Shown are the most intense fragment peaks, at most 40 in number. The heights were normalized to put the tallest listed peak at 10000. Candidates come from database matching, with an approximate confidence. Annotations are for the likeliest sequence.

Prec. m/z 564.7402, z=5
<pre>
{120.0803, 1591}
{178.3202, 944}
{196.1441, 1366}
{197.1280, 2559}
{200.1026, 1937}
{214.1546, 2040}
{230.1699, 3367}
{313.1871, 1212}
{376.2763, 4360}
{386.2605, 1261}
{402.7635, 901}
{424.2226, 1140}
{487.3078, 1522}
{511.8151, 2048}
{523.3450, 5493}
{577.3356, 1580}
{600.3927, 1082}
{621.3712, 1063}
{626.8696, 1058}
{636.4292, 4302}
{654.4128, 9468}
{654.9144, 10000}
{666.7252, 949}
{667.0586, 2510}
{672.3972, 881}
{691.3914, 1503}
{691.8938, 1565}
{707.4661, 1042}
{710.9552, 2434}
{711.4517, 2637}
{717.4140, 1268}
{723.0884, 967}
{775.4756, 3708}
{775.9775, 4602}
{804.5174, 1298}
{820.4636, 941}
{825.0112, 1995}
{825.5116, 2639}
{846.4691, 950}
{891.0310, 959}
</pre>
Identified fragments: y1 +K[+229.1629] (376.2763) | y2 +F (523.3450) | y3 +L (636.4292) | y4 +A (707.4661) | y5 +P (804.5174) | y5^2+ (402.7635) | y9^2+ (654.4128) | y10^2+ +L (710.9552) | y11^2+ +E (775.4756) | y12^2+ +V (825.0112) | b3 +QLA (313.1871) | b4-NH3 (424.2226) | b7-H2O^2+ (511.8151) | b8-H2O^2+ (577.3356) | b9-H2O^2+ (626.8696) | b10-H2O^2+ (691.3914) | a2 (214.1546) | int(AQ) (200.1026) | int(K[+229.1629]E) (487.3078) | int(IK[+229.1629]E) (600.3927) | int(PLRHPA) (672.3972) | int(K[+229.1629]EMV) (717.4140) | F immonium (120.0803) | whole tag (230.1699) | y9^2+ 13C (654.9144) | b10-H2O^2+ 13C (691.8938) | y10^2+ 13C (711.4517) | y11^2+ 13C (775.9775) | y12^2+ 13C (825.5116)
Ranking:
1. QLAQIK[+229.1629]EMVELPLRHPALFK[+229.1629] | 99%
PTMs: a TMT 6/10/11-plex tag on K6 and a TMT 6/10/11-plex tag on K20
Chemical formula: C125[13C]8H221N31[15N]2O31S
Matched intensity: 84%
From protein: Transitional endoplasmic reticulum ATPase (VCP, P55072)
Residues: 212-231
Neutral mass: 2818.665 Da
Order not fixed by the main ion series: Q1-A3, Q4-M8, P12-H15

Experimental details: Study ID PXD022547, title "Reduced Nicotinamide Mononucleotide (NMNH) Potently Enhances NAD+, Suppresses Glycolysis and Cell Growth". Organism(s): Homo sapiens. Conditions of this sample: material: cultured cells. Digestion enzyme: trypsin. Spectra from Orbitrap Fusion Lumos, fragmentation method HCD.